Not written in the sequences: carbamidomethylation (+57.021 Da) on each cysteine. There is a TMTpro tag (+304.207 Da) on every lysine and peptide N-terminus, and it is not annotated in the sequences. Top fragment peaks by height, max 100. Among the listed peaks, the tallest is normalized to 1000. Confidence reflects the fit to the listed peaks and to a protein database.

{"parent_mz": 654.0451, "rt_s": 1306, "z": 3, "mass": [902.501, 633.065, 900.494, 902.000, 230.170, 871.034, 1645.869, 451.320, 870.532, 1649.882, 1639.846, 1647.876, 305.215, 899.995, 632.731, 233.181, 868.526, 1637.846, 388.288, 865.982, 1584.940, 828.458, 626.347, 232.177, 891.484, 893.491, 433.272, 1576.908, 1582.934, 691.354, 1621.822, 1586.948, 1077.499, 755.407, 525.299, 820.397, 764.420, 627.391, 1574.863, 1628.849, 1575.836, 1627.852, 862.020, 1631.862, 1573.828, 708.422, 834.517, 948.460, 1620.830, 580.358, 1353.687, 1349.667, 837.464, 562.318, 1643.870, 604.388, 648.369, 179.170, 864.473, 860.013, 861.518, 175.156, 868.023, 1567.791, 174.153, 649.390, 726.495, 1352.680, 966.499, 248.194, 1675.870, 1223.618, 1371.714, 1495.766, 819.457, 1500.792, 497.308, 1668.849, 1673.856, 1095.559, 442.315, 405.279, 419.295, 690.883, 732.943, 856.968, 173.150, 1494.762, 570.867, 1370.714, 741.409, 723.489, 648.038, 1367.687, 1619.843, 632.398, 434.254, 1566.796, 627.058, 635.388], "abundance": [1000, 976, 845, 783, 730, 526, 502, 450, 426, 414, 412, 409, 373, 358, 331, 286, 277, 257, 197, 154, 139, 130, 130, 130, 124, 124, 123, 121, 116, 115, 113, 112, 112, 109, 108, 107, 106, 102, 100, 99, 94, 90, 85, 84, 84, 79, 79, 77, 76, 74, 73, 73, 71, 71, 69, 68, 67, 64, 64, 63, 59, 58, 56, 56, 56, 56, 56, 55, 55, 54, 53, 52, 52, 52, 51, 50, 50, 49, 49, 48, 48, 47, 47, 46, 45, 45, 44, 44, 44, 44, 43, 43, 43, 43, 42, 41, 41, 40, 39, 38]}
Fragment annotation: {"305.215": "intact tag", "405.279": "a1", "433.272": "b1", "442.315": "y2 2+", "451.320": "y1", "562.318": "b2", "570.867": "y4 2+", "635.388": "y5 2+", "648.038": "precursor-H2O 3+", "648.369": "precursor-NH3 3+", "691.354": "b3", "755.407": "b7 2+", "764.420": "y7 2+", "820.397": "b4", "948.460": "b5", "1077.499": "b6"}
Candidate sequences:
1) QEEEQEKK 90%
Calculated mass: 1959.1095 Da | Error: +2.0 ppm | Matched intensity: 12% | Cleavages seen: 7 of 7 | Taxon: Homo sapiens

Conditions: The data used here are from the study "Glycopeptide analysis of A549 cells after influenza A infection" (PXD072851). Sample conditions: organism: Homo sapiens; influenza A virus; strain: A549; material: cells; fraction: F14. The digesting enzyme was trypsin. Frag. method: HCD.